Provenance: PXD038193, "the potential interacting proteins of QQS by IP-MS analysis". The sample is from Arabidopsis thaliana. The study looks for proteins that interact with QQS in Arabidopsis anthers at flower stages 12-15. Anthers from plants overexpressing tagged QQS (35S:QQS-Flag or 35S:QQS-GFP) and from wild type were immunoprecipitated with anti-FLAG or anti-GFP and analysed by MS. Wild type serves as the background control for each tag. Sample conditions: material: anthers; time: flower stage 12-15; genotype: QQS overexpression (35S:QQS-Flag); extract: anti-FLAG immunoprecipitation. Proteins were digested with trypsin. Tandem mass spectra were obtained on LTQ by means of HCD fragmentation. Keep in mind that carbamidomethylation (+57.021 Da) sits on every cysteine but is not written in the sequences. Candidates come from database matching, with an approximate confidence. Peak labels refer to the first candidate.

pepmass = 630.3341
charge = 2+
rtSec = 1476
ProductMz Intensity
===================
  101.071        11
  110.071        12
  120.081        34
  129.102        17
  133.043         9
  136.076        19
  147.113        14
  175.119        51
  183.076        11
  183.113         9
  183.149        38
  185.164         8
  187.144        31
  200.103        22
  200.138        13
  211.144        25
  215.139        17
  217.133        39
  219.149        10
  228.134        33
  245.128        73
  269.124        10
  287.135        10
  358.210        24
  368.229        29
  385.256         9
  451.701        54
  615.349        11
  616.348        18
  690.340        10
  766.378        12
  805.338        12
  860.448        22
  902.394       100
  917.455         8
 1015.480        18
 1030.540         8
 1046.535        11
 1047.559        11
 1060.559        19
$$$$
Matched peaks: 175.119 -> y1; 860.448 -> y8; 200.103 -> b2; 1060.559 -> y10; 101.071 -> imm(Q); 183.076 -> b2-NH3; 287.135 -> b3; 690.340 -> y6; 269.124 -> b3-H2O
Assignment: AQSLGIEVDTAR
Estimated confidence: 90%
Modified residues: none; Molecular formula: C52H90N16O20; Calculated monoisotopic mass: 1258.6517 Da; Precursor error: +1.5 ppm; Explained intensity: 19%; Order not shown by the fragments: A1-Q2, G5-I6, E7-A11